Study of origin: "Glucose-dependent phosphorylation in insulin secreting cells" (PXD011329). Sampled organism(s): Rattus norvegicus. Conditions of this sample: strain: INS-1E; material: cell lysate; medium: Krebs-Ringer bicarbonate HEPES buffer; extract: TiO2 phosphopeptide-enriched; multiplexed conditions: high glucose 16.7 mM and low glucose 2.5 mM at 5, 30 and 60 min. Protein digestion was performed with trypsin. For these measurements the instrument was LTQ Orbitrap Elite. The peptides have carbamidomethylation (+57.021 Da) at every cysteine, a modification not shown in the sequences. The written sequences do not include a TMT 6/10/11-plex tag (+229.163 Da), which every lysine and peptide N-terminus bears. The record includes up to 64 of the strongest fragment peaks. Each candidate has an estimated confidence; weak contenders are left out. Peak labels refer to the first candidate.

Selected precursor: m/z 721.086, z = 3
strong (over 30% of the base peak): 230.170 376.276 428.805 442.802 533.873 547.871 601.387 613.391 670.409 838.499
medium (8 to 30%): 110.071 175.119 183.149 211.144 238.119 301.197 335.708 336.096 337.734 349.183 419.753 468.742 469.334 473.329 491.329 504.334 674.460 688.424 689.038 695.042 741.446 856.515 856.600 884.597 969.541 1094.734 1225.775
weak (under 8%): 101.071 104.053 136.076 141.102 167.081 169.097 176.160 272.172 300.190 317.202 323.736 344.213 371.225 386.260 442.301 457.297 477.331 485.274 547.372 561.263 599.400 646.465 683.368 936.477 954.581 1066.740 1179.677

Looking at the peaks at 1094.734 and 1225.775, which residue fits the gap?
Subtraction gives 131.041, which matches the residue mass of methionine (M) (131.040).

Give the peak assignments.
y1 +K	376.276
y2 +Q	504.334
y3 +P	601.387
y3++	301.197
y6 +PAS(ph)	936.477
y6++	468.742
b1 +S	317.202
b2 +K	674.460
b2++	337.734
b3++ +P	386.260
b4 +I	884.597
b4++	442.802
b5++ +P	491.329
b6 +I	1094.734
b6++	547.871
b7 +M	1225.775
b7++	613.391
y4-H3PO4	670.409
y4-H3PO4++	335.708
y5-H3PO4	741.446
y5-H3PO4++	371.225
y6-H3PO4	838.499
y6-H3PO4++	419.753
y7-H3PO4	969.541
y7-H3PO4++	485.274
y9-H3PO4	1179.677
a2	646.465
a4	856.600
a6	1066.740
parent-H3PO4+++	688.424
internal PA-CO	141.102
internal PA	169.097
internal PI-CO	183.149
internal PI	211.144
internal PAS(ph)	336.096
immonium Q	101.071
immonium M	104.053
whole tag	230.170

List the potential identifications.
1. SKPIPIMPAS(ph)PQK: almost certain

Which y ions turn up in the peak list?
y1, y2, y3 and y6.

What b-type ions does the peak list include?
b1, b2, b3, b4, b5, b6 and b7.

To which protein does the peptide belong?
Dynamin-1-like protein (Dnm1l, O35303), residues 626 to 638.

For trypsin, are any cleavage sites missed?
None present.